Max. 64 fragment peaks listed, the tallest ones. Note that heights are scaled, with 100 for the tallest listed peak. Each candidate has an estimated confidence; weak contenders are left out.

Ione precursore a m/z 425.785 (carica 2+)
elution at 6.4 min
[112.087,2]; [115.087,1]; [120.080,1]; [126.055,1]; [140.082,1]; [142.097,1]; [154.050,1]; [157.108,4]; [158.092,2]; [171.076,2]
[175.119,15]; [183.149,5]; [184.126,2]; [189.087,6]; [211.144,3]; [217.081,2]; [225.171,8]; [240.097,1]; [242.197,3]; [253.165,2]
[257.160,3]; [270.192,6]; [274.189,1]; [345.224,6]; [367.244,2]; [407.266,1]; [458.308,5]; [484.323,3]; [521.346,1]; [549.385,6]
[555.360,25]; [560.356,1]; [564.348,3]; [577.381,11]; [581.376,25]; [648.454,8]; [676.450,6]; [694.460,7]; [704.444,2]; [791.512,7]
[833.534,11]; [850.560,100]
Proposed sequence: RLPPIVR (fair, 80%); alternatively RIPPLVR (speculative, 20%)
Precursor neutral mass: 849.555 Da
Fragment assignments for the first candidate: 175.119 [y1 +R], 274.189 [y2 +V], 484.323 [y4 +PI], 581.376 [y5 +P], 694.460 [y6 +L], 270.192 [b2 +RL], 367.244 [b3 +P], 577.381 [b5 +PI], 676.450 [b6 +V], 157.108 [y1-18], 158.092 [y1-17], 257.160 [y2-17], 564.348 [y5-17], 253.165 [b2-17], 560.356 [b5-17], 242.197 [a2], 549.385 [a5], 648.454 [a6], 850.560 [p], 407.266 [PPIV internal], 112.087 [imm(R-17)]

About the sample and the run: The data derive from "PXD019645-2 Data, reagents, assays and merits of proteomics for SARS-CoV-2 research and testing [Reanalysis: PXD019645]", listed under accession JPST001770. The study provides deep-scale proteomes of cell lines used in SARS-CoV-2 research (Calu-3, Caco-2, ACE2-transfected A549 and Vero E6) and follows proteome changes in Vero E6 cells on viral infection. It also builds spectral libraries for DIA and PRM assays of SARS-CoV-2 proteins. The digestion used trypsin. Acquisition was done on Orbitrap Fusion Lumos.